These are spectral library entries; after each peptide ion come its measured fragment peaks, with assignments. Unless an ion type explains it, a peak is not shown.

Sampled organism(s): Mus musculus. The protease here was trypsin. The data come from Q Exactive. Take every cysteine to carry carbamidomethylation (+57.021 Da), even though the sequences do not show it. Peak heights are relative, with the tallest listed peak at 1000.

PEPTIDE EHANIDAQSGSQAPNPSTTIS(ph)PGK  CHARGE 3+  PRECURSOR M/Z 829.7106
[129.102, 250] "y1-H2O"
[145.060, 158] "int(SG)"
[147.112, 219] "y1"
[184.108, 247] "int(PN-CO)"
[198.087, 192] "int(QS-H2O)"
[200.103, 183] "int(AQ)"
[204.134, 137] "y2"
[212.103, 920] "int(PN)"
[216.097, 208] "int(QS)"
[226.081, 79] "y4-NH3^2+"
[249.099, 343] "b2-H2O"
[267.108, 358] "b2"
[301.186, 397] "y3"
[338.147, 199] "b3"
[370.209, 271] "y4-H3PO4"
[434.179, 199] "b4-H2O"
[435.239, 83] "y9-H3PO4^2+"
[452.192, 161] "b4"
[468.187, 209] "y4"
[474.712, 76] "b9-H2O^2+"
[483.293, 188] "y5-H3PO4"
[484.227, 83] "y9^2+"
[503.224, 81] "b10-H2O^2+"
[547.265, 149] "b5-H2O"
[565.274, 335] "b5"
[584.341, 164] "y6-H3PO4"
[662.288, 292] "b6-H2O"
[680.299, 226] "b6"
[682.317, 138] "y6"
[685.387, 79] "y7-H3PO4"
[733.326, 78] "b7-H2O"
[751.330, 337] "b7"
[772.422, 80] "y8-H3PO4"
[783.371, 79] "y7"
[861.387, 85] "b8-H2O"
[869.471, 1000] "y9-H3PO4"
[879.393, 326] "b8"
[949.436, 153] "y9-H2O"
[966.435, 190] "b9"
[967.449, 728] "y9"
[983.513, 84] "y10-H3PO4"
[1080.570, 895] "y11-H3PO4"
[1110.486, 81] "b11"
[1151.596, 161] "y12-H3PO4"
[1178.545, 630] "y11"
[1309.573, 225] "b13"
Conf.: confident

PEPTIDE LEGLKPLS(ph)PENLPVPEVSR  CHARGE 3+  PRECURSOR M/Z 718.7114
[169.132, 192] "int(PV-CO)"
[175.118, 110] "y1"
[183.148, 37] "int(PL-CO)"
[187.106, 42] "int(VS)"
[197.127, 103] "int(PV)"
[199.106, 25] "int(PE-CO)"
[211.142, 32] "int(PL)"
[215.137, 256] "a2"
[227.101, 70] "int(PE)"
[243.132, 185] "b2"
[294.158, 105] "y5^2+"
[300.153, 128] "b3"
[326.170, 47] "int(VPE)"
[341.143, 33] "int(PEN)"
[361.217, 103] "y3"
[385.242, 63] "a4"
[413.238, 42] "b4"
[490.259, 37] "y4"
[541.333, 25] "b5"
[570.284, 51] "y5-NH3"
[580.815, 46] "b11-H3PO4^2+"
[587.311, 564] "y5"
[637.354, 30] "b12-H3PO4^2+"
[766.410, 27] "y7-NH3"
[783.430, 1000] "y7"
[820.487, 48] "b8-H3PO4"
[896.516, 49] "y8"
[1010.555, 53] "y9"
[1046.585, 24] "b10-H3PO4"
[1160.629, 44] "b11-H3PO4"
[1515.793, 24] "y14-H3PO4"
Conf.: confident

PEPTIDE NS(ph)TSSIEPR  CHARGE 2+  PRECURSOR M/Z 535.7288
[158.092, 33] "y1-NH3"
[175.119, 260] "y1"
[184.071, 127] "b2-H3PO4"
[255.144, 172] "y2-NH3"
[272.171, 1000] "y2"
[285.119, 82] "b3-H3PO4"
[401.212, 167] "y3"
[514.299, 159] "y4"
[601.330, 324] "y5"
[688.360, 466] "y6"
[789.411, 106] "y7"
[858.432, 97] "y8-H3PO4"
Conf.: confident